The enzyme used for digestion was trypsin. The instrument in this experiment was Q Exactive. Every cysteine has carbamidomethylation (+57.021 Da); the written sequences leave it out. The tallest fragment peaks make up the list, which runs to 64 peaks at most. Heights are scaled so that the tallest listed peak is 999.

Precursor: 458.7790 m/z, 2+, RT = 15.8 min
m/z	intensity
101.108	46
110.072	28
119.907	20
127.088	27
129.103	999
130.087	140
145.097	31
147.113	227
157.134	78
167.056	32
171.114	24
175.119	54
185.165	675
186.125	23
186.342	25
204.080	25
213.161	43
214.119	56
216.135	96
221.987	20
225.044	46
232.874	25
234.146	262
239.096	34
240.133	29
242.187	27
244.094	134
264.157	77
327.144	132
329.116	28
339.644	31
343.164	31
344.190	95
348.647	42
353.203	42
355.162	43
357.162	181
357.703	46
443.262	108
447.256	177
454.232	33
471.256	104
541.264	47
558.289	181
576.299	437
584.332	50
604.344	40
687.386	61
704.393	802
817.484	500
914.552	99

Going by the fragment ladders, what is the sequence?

With m/z 458.7790 and charge 2+, the precursor has a neutral mass of 915.543 Da.

The y series goes from the C-terminus, and its starting value is water plus a proton (19.018):
y1 147.113: +128.095 = K
y2 234.146: +87.033 = S
y4 447.256: +213.110 = possibly G + R, or N + V
y5 576.299: +129.043 = E
y6 704.393: +128.094 = K
y7 817.484: +113.091 = L/I
Step from the last y ion to MH+: 99.07 = V

In the b series, reading runs from the N-terminus and begins at a proton (1.007):
b2 213.161: +212.154 = possibly L/I + V
b? 584.332: +371.171 = an unread stretch
MH+ less water exceeds the last b ion by 314.21, corresponding to an unread stretch

The complement of y 447.256 lies 114.03 from b 584.332: N
The complement of y 234.146 lies 99.08 from b 584.332: V

This spectrum was matched to VLKENVSK, which has a computed mass of 915.539 Da. These steps cannot tell L from I.

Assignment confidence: confident
Marked peaks: 147.113 is y1 +K; 234.146 is y2 +S; 447.256 is y4 +NV; 576.299 is y5 +E; 704.393 is y6 +K; 817.484 is y7 +L; 213.161 is b2 +VL; 584.332 is b5 +KEN; 129.103 is y1-18; 130.087 is y1-17; 216.135 is y2-18; 558.289 is y5-18; 344.190 is y6-17(2+); 185.165 is a2; 186.125 is internal NV-28; 214.119 is internal NV; 242.187 is internal LK; 244.094 is internal EN; 343.164 is internal ENV; 471.256 is internal KENV; 101.108 is imm K